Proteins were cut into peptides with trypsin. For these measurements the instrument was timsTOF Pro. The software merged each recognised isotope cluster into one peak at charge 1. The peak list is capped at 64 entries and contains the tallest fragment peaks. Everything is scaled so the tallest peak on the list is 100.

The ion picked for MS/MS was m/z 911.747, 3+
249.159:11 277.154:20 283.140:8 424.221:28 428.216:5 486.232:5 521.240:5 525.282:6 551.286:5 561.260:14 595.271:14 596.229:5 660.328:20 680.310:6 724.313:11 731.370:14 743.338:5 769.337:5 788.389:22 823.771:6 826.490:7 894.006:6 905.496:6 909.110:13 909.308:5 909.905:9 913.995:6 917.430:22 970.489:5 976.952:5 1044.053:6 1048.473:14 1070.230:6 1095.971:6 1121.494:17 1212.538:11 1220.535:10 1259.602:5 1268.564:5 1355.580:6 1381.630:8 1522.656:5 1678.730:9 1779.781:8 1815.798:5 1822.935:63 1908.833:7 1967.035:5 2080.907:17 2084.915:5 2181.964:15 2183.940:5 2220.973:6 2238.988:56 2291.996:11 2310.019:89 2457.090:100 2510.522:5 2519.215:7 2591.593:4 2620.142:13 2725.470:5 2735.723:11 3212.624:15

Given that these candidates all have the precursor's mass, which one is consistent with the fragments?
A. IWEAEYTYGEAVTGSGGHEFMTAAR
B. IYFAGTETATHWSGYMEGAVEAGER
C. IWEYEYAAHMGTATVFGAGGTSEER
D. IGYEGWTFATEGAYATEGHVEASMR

Choice B, IYFAGTETATHWSGYMEGAVEAGER.

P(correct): 0.99
Peaks accounted for: y5 at 561.26; y6 at 660.33; y7 at 731.37; y8 at 788.39; y9 at 917.43; y10 at 1048.47; y12 at 1268.56; y13 at 1355.58; y15 at 1678.73; y16 at 1779.78; y19 at 2080.91; y20 at 2181.96; y21 at 2238.99; y22 at 2310.02; y23 at 2457.09; y24 at 2620.14; b2 at 277.15; b3 at 424.22; y21-H2O at 2220.97; y22-H2O at 2292.00; y23-NH3^2 at 1220.54; a2 at 249.16